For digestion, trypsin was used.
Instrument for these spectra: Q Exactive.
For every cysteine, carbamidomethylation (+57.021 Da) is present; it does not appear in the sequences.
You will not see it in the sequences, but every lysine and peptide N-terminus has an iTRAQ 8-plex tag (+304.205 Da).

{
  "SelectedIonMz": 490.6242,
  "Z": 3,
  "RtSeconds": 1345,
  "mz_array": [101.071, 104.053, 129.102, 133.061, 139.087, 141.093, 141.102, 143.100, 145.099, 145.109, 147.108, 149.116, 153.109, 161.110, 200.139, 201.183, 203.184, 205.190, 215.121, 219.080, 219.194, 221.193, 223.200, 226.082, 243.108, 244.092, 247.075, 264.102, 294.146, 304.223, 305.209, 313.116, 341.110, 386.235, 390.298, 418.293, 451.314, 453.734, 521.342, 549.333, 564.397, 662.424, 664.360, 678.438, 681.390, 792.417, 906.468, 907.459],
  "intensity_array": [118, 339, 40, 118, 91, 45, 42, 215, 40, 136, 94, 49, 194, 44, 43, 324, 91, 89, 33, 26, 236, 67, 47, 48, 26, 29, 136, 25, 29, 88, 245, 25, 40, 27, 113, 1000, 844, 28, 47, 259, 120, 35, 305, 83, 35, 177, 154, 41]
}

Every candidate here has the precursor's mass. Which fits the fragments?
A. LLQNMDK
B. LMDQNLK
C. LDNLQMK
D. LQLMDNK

Result: B, LMDQNLK. Matching the b and y ions to the spectrum gives 2 for A, 7 for B, 2 for C and 2 for D.

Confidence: confident, 98%
Matched peaks:
451.31 y_1
564.40 y_2
678.44 y_3
418.29 b_1
549.33 b_2
664.36 b_3
792.42 b_4
390.30 a_1
521.34 a_2
219.08 int. MD-CO
243.11 int. QN
244.09 int. DQ
247.08 int. MD
101.07 imm(Q)
104.05 imm(M)
305.21 intact tag